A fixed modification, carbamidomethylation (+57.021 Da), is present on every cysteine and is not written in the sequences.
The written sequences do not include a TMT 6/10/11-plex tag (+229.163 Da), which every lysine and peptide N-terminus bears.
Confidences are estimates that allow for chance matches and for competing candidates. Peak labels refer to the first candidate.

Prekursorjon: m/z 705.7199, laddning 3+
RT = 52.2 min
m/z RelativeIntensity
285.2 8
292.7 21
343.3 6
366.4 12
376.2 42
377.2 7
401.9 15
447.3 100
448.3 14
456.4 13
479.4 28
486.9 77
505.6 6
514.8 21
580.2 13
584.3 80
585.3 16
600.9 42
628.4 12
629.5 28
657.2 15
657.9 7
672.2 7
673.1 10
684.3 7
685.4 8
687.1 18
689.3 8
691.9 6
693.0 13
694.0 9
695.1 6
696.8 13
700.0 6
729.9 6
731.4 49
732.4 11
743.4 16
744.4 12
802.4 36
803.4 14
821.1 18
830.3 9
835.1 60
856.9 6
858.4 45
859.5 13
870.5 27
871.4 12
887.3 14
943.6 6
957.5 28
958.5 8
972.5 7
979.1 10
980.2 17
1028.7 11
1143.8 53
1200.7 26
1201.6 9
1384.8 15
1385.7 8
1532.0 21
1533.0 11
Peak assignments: 292.7 (y3^2+); 343.3 (b1); 366.4 (y4^2+); 376.2 (y1); 377.2 (y1 13C); 401.9 (y5^2+); 447.3 (y2); 448.3 (y2 13C); 456.4 (b2); 479.4 (b7^2+); 486.9 (y7^2+); 505.6 (b8-H2O^2+); 514.8 (b8^2+); 580.2 (y9^2+); 584.3 (y3); 585.3 (y3 13C); 600.9 (b10^2+); 628.4 (b4); 629.5 (y10^2+); 657.2 (b11^2+); 687.1 (y11^2+); 693.0 (b12^2+); 700.0 (precursor-H2O^3+); 731.4 (y4); 732.4 (y4 13C); 743.4 (b5); 802.4 (y5); 803.4 (y5 13C); 835.1 (b14^2+); 858.4 (b6); 859.5 (b6 13C); 870.5 (b15^2+); 887.3 (y15^2+); 957.5 (b7); 958.5 (b7 13C); 972.5 (y7); 1200.7 (b10); 1201.6 (b10 13C); 1384.8 (b12); 1385.7 (b12 13C)
Top candidate: LLGDDDVADGLAFHAK
Est. probability: 99%
Could also be: nothing close
Mods: only the fixed ones | Intensity explained: 78% | Protein's organism: Homo sapiens | Neutral mass: 2114.138 Da | Order not fixed by the main ion series: G3-D4

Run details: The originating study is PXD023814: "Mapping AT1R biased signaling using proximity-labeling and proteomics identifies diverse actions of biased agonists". Sample organism: Homo sapiens. Sample conditions: material: cells (streptavidin-enriched proximity-labeled proteins); genotype: doxycycline-inducible AT1R-APEX overexpression; extract: biotin-streptavidin enrichment; method: TMT multiplexed labeling, Orbitrap. Proteins were subjected to digestion with trypsin. The fragments were produced by CID. Expect fragment mass errors of up to 0.5 m/z.